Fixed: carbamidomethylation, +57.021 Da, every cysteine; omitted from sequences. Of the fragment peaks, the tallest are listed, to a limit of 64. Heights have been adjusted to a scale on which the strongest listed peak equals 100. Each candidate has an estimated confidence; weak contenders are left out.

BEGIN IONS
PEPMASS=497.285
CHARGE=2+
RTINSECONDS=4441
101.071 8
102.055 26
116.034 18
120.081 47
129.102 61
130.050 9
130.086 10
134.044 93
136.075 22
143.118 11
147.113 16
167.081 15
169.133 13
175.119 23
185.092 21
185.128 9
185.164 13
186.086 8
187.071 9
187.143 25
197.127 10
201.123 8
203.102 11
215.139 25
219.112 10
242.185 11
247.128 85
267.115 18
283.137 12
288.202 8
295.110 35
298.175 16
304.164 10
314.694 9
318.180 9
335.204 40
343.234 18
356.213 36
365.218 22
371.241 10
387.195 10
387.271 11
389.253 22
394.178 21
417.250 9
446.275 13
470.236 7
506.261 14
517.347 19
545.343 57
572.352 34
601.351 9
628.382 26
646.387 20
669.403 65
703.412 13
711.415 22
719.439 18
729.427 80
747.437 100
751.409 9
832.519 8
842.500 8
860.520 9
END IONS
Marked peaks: 134.044: y1 +D | 247.128: y2 +L | 242.185: b2 +KL | 389.253: b3 +F | 446.275: b4 +G | 545.343: b5 +V | 646.387: b6 +T | 747.437: b7 +T | 860.520: b8 +L | 116.034: y1-H2O | 371.241: b3-H2O | 628.382: b6-H2O | 314.694: b6-H2O++ | 729.427: b7-H2O | 365.218: b7-H2O++ | 517.347: a5 | 719.439: a7 | 185.092: internal TT-H2O | 187.143: internal TL-CO | 197.127: internal TL-H2O | 201.123: internal VT | 203.102: internal TT | 215.139: internal TL | 304.164: internal FGV | 318.180: internal LFG | 417.250: internal LFGV | 120.081: immonium F
First choice: KLFGVTTLD
Est. probability: 0.99
Modified residues: none; Molecular formula: C46H76N10O14; Cleavages seen: 7 of 8; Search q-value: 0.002; Neutral mass: 992.555 Da; Cleavage: one end was not made by the enzyme; Stretches of unproven order: K1-L2

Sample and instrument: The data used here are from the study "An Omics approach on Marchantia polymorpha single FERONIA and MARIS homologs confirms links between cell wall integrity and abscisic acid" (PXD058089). The origin of the sample is Marchantia polymorpha. Sample conditions: run type: fraction series; material: thallus with rhizoids; pooled conditions: Tak-1, Tak-2, Mpfer-1, Mpmri-1; extract: strong cation exchange fractionation; fraction: SCX fraction 7. The proteins were cleaved with trypsin. Fragmentation by HCD; spectra measured on Q Exactive Plus.